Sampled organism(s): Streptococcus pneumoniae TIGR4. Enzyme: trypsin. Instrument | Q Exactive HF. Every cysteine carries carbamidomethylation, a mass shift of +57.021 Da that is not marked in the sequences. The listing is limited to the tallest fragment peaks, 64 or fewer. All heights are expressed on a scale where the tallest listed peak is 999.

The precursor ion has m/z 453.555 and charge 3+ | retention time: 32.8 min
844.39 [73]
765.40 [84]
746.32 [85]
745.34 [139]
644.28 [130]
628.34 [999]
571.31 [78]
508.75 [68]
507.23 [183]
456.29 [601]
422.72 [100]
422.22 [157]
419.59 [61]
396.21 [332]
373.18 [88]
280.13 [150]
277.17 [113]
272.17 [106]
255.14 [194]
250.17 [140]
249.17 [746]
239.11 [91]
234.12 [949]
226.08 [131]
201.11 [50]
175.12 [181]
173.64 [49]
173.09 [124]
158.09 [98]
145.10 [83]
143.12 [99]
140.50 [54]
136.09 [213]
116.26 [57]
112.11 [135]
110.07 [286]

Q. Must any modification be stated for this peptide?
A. No reportable modification.

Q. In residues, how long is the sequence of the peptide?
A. 12 residues long.

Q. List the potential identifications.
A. ENVTAVTHCATR - 99%

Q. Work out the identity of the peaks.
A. 110.07 = immonium H; 175.12 = y1; 226.08 = b2-H2O; 373.18 = y6²⁺; 422.72 = y7²⁺; 507.23 = y4; 508.75 = y9²⁺; 644.28 = y5; 745.34 = y6